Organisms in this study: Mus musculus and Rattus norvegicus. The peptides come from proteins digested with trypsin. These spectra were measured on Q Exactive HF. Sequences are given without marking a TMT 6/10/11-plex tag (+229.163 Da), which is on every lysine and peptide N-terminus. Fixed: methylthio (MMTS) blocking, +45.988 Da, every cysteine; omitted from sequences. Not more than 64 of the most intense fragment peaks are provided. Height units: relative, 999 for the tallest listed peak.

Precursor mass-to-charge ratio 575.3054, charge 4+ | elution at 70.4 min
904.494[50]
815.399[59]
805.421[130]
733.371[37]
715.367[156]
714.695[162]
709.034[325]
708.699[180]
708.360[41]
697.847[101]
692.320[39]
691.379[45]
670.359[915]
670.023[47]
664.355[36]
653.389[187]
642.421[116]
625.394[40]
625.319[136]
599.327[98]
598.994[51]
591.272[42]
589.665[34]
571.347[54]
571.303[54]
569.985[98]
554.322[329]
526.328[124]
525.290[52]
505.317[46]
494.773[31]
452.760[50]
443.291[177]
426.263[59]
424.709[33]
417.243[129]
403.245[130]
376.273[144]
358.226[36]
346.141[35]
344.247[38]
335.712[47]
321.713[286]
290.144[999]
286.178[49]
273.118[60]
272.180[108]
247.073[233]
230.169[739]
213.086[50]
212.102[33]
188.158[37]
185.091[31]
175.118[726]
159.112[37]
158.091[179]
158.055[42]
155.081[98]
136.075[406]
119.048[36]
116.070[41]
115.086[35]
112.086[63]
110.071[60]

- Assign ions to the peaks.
  Imm-R-NH3 = 112.086 | Imm-Y = 136.075 | y1-NH3 = 158.091 | y1 = 175.118 | cleaved tag = 230.169 | y2-NH3 = 273.118 | b3 2+ = 286.178 | y2 = 290.144 | b4 2+ = 335.712 | b5 2+ = 417.243 | b2-NH3 = 426.263 | b2 = 443.291 | b6 2+ = 452.760 | b7-NH3 2+ = 494.773 | y7 2+ = 525.290 | b3-NH3 = 554.322 | b11 3+ = 569.985 | b3 = 571.347 | y5 = 591.272 | b12 3+ = 598.994 | b12 3+ isotope = 599.327 | b9 2+ = 625.319 | b4-NH3 = 653.389 | b14 3+ = 670.359 | y6 = 692.320 | y10 2+ = 697.847 | b15 3+ = 708.699 | b15 3+ isotope = 709.034 | y11 2+ = 733.371

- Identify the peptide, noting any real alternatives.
  RGQVYATEDKTSVDDR (very high, 99%)